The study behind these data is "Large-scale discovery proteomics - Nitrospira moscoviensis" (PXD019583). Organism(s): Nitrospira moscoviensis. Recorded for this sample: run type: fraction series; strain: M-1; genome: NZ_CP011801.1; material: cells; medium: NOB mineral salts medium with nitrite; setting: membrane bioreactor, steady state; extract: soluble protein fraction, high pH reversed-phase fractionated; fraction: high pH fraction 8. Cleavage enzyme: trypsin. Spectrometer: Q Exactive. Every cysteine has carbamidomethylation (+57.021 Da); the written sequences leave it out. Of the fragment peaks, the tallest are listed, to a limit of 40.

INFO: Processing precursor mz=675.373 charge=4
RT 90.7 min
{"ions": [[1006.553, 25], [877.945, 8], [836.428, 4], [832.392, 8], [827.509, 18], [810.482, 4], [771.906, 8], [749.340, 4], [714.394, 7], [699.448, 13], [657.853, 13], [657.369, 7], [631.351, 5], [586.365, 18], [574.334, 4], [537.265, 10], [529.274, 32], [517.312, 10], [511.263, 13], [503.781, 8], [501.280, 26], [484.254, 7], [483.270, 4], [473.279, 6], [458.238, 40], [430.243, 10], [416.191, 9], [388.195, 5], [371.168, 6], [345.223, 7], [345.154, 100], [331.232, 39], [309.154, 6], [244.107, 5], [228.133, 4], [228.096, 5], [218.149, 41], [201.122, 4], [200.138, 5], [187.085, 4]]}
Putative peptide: RFQPIHVQPPNIDETVQIIQGLR
Conf.: fairly confident
PTMs: none; Chemical formula: C121H196N36O34; Theoretical neutral mass: 2697.4715 Da; Explained intensity: 28%; Backbone bonds with an ion: 10 of 22; From protein: Negative regulator of genetic competence ClpC/MecB (clpC, A0A0K2GD33); Measured neutral mass: 2697.463 Da; Order not shown by the fragments: R1-Q8, P9-N11, T15-V16, G21-R23
Fragment ions:
m/z 309.15: internal PPN
m/z 345.22: y3
m/z 473.28: y4
m/z 503.78: b8^2
m/z 537.27: internal PPNID
m/z 586.37: y5
m/z 657.85: b11^2
m/z 699.45: y6
m/z 714.39: b12^2
m/z 771.91: b13^2
m/z 810.48: y7-NH3
m/z 827.51: y7
m/z 836.43: b14^2
m/z 877.95: b15-H2O^2
m/z 1006.55: b8